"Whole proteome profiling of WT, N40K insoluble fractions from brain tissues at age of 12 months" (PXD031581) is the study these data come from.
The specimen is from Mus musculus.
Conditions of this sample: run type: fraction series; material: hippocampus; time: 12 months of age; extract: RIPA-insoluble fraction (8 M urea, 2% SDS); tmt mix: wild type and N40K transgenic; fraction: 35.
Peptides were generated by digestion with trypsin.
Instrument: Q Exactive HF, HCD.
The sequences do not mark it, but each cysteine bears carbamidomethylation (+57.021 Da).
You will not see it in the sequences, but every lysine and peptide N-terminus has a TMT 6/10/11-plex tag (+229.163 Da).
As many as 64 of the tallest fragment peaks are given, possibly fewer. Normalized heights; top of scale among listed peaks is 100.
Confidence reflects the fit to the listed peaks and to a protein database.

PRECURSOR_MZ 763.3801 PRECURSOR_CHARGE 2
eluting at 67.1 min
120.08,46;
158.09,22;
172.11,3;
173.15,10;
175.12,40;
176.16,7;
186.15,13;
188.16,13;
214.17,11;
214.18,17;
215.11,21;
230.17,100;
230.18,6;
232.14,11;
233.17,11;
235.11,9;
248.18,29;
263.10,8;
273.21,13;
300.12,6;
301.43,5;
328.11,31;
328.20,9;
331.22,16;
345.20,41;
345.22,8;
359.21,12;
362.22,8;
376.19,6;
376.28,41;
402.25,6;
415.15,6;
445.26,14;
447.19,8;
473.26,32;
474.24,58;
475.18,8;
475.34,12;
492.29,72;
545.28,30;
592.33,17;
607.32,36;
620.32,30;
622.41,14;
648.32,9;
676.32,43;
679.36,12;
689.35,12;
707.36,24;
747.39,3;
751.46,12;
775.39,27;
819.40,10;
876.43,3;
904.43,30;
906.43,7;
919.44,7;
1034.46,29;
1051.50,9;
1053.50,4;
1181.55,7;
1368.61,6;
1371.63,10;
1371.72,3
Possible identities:
- DQFSPDDFLGR | confident
PTMs: only the fixed ones
Molecular formula: C65[13C]4H101N16[15N]O22
Calculated monoisotopic mass: 1524.7412 Da
Matched intensity: 58%
Bonds covered: 9 of 10
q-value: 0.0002
Precursor neutral mass: 1524.746 Da
Order not shown by the fragments: P5-D6
Ions assigned: 120.08 [imm. F] | 158.09 [y1-NH3] | 175.12 [y1] | 215.11 [y2-NH3] | 230.17 [tag ion] | 232.14 [y2] | 235.11 [internal FS] | 263.10 [internal DF] | 300.12 [internal SPD] | 328.11 [internal PDD] | 328.20 [y3-NH3] | 345.20 [b1] | 345.22 [y3] | 376.19 [internal DFL] | 415.15 [internal SPDD] | 445.26 [a2] | 447.19 [internal FSPD] | 473.26 [b2] | 475.18 [internal PDDF] | 492.29 [y4] | 592.33 [a3] | 607.32 [y5] | 620.32 [b3] | 679.36 [a4] | 689.35 [b4-H2O] | 707.36 [b4] | 819.40 [y7] | 906.43 [y8] | 919.44 [b6] | 1034.46 [b7] | 1053.50 [y9]
Probable second peptide in the scan: EDAMVEFVK (2+), giving 376.28 [y1] | 474.24 [b2] | 475.34 [y2] | 545.28 [b3] | 622.41 [y3] | 676.32 [b4] | 751.46 [y4] | 775.39 [b5] | 904.43 [b6] | 1051.50 [b7]